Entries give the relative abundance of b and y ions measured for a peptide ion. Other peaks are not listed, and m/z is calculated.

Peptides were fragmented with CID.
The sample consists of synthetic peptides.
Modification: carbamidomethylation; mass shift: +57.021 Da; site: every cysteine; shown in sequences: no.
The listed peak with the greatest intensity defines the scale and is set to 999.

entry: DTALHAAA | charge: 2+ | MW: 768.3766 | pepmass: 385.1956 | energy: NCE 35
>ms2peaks
• 161.092 / 20 = y2
• 217.082 / 400 = b2
• 232.129 / 20 = y3
• 269.635 / 220 = b5^2
• 277.158 / 30 = y6^2
• 288.119 / 80 = b3
• 305.153 / 10 = b6^2
• 327.682 / 40 = y7^2
• 340.672 / 460 = b7^2
• 369.188 / 120 = y4
• 401.203 / 40 = b4
• 482.272 / 370 = y5
• 538.262 / 60 = b5
• 553.309 / 999 = y6
• 609.299 / 50 = b6
• 680.336 / 549 = b7
END

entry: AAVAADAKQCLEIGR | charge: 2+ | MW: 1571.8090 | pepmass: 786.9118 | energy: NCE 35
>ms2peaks
• 232.140 / 60 = y2
• 242.150 / 70 = b3
• 313.187 / 70 = b4
• 345.224 / 200 = y3
• 384.224 / 70 = b5
• 413.725 / 30 = b9^2
• 438.224 / 20 = y7^2
• 474.267 / 200 = y4
• 493.740 / 30 = b10^2
• 499.251 / 200 = b6
• 502.271 / 60 = y8^2
• 537.790 / 260 = y9^2
• 550.282 / 20 = b11^2
• 570.288 / 220 = b7
• 587.351 / 140 = y5
• 595.303 / 130 = y10^2
• 614.803 / 30 = b12^2
• 630.822 / 230 = y11^2
• 666.340 / 500 = y12^2
• 671.345 / 40 = b13^2
• 698.383 / 120 = b8
• 699.856 / 50 = b14^2
• 715.875 / 509 = y13^2
• 747.382 / 539 = y6
• 751.393 / 180 = y14^2
• 826.442 / 170 = b9
• 875.440 / 999 = y7
• 986.472 / 80 = b10
• 1003.535 / 619 = y8
• 1074.572 / 819 = y9
• 1099.556 / 100 = b11
• 1189.599 / 569 = y10
• 1228.599 / 170 = b12
• 1260.636 / 350 = y11
• 1331.674 / 200 = y12
• 1341.683 / 170 = b13
• 1398.705 / 40 = b14
• 1430.742 / 10 = y13
END

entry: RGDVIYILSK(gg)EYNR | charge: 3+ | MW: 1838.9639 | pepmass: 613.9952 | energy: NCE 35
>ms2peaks
• 175.119 / 20 = y1
• 271.158 / 20 = b5^2
• 289.162 / 150 = y2
• 329.157 / 40 = b3
• 352.690 / 110 = b6^2
• 409.232 / 210 = b7^2
• 412.206 / 210 = y5^2
• 428.225 / 80 = b4
• 452.225 / 390 = y3
• 455.723 / 410 = y6^2
• 465.774 / 110 = b8^2
• 509.290 / 80 = b9^2
• 512.265 / 430 = y7^2
• 541.309 / 350 = b5
• 568.807 / 170 = y8^2
• 581.268 / 659 = y4
• 630.359 / 40 = b10^2
• 650.338 / 50 = y9^2
• 694.880 / 60 = b11^2
• 704.373 / 759 = b6
• 706.880 / 70 = y10^2
• 756.414 / 50 = y11^2
• 776.412 / 50 = b12^2
• 813.928 / 50 = y12^2
• 817.457 / 999 = b7
• 823.406 / 240 = y5
• 833.433 / 130 = b13^2
• 842.439 / 30 = y13^2
• 910.438 / 559 = y6
• 930.541 / 450 = b8
• 1017.573 / 100 = b9
• 1023.522 / 250 = y7
• 1136.606 / 30 = y8
END

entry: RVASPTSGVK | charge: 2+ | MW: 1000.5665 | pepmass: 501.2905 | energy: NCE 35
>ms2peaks
• 147.113 / 140 = y1
• 246.181 / 100 = y2
• 256.177 / 30 = b2
• 303.203 / 130 = y3
• 306.677 / 40 = b6^2
• 327.214 / 40 = b3
• 338.187 / 20 = y7^2
• 350.193 / 20 = b7^2
• 373.706 / 30 = y8^2
• 378.704 / 70 = b8^2
• 390.235 / 140 = y4
• 414.246 / 240 = b4
• 423.240 / 10 = y9^2
• 428.238 / 110 = b9^2
• 491.282 / 90 = y5
• 511.299 / 20 = b5
• 588.335 / 120 = y6
• 612.346 / 190 = b6
• 675.367 / 70 = y7
• 699.378 / 160 = b7
• 746.404 / 70 = y8
• 756.400 / 799 = b8
• 845.473 / 120 = y9
• 855.468 / 999 = b9
END

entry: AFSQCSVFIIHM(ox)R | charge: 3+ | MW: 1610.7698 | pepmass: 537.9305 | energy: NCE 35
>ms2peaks
• 219.113 / 80 = b2
• 286.652 / 10 = y4^2
• 306.145 / 10 = b3
• 322.154 / 20 = y2
• 343.194 / 10 = y5^2
• 416.729 / 30 = y6^2
• 459.213 / 330 = y3
• 466.263 / 20 = y7^2
• 509.779 / 180 = y8^2
• 572.297 / 20 = y4
• 589.794 / 100 = y9^2
• 645.819 / 30 = b11^2
• 653.823 / 70 = y10^2
• 685.381 / 10 = y5
• 697.339 / 999 = y11^2
• 770.874 / 10 = y12^2
• 832.450 / 20 = y6
• 927.403 / 20 = b8
END

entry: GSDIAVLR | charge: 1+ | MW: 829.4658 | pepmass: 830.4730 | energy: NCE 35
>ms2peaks
• 288.203 / 10 = y2
• 373.172 / 10 = b4
• 387.271 / 10 = y3
• 444.209 / 30 = b5
• 458.309 / 30 = y4
• 543.277 / 50 = b6
• 571.393 / 999 = y5
• 656.361 / 20 = b7
• 686.420 / 40 = y6
END

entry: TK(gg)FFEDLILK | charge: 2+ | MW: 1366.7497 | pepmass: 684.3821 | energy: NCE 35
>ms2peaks
• 260.197 / 70 = y2
• 344.193 / 250 = b2
• 373.281 / 50 = y3
• 486.365 / 140 = y4
• 491.261 / 200 = b3
• 498.245 / 10 = b7^2
• 554.787 / 20 = b8^2
• 601.392 / 100 = y5
• 633.858 / 130 = y9^2
• 638.330 / 70 = b4
• 730.435 / 120 = y6
• 767.372 / 50 = b5
• 877.503 / 350 = y7
• 882.399 / 70 = b6
• 995.483 / 70 = b7
• 1024.571 / 999 = y8
• 1108.567 / 120 = b8
• 1221.651 / 80 = b9
END

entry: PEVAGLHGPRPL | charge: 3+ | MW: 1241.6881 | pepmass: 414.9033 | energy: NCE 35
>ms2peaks
• 227.103 / 250 = b2
• 229.155 / 60 = y2
• 270.169 / 10 = y5^2
• 326.171 / 100 = b3
• 338.698 / 410 = y6^2
• 352.690 / 370 = b7^2
• 381.201 / 200 = b8^2
• 385.256 / 20 = y3
• 395.240 / 40 = y7^2
• 397.208 / 90 = b4
• 423.751 / 60 = y8^2
• 454.230 / 30 = b5
• 459.269 / 370 = y9^2
• 482.309 / 300 = y4
• 507.778 / 50 = b10^2
• 508.804 / 999 = y10^2
• 539.330 / 769 = y5
• 567.314 / 200 = b6
• 573.325 / 729 = y11^2
• 676.389 / 90 = y6
• 846.494 / 10 = y8
• 917.532 / 10 = y9
END

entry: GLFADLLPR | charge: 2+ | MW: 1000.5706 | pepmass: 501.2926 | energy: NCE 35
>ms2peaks
• 171.113 / 40 = b2
• 175.119 / 40 = y1
• 272.172 / 999 = y2
• 318.181 / 200 = b3
• 385.256 / 500 = y3
• 389.218 / 220 = b4
• 416.240 / 829 = y7^2
• 472.782 / 20 = y8^2
• 613.367 / 500 = y5
• 617.329 / 400 = b6
• 684.404 / 390 = y6
• 730.413 / 969 = b7
• 827.466 / 20 = b8
• 831.472 / 280 = y7
END

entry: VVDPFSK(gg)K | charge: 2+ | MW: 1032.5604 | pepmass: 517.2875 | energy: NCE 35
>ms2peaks
• 199.144 / 250 = b2
• 312.179 / 10 = y4^2
• 314.171 / 410 = b3
• 360.706 / 170 = y5^2
• 389.251 / 30 = y2
• 418.219 / 629 = y6^2
• 467.753 / 90 = y7^2
• 476.283 / 50 = y3
• 558.292 / 20 = b5
• 623.351 / 50 = y4
• 720.404 / 829 = y5
• 835.431 / 999 = y6
• 887.462 / 30 = b7
• 934.499 / 10 = y7
END

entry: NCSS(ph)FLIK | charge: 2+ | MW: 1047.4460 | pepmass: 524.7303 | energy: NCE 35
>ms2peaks
• 147.113 / 10 = y1
• 260.197 / 440 = y2
• 275.081 / 420 = b2
• 344.177 / 100 = y5^2
• 362.113 / 50 = b3
• 373.281 / 250 = y3
• 387.694 / 60 = y6^2
• 467.709 / 999 = y7^2
• 520.349 / 30 = y4
• 676.180 / 350 = b5
• 687.348 / 80 = y5
• 774.380 / 789 = y6
• 789.264 / 150 = b6
• 902.348 / 270 = b7
• 934.410 / 20 = y7
END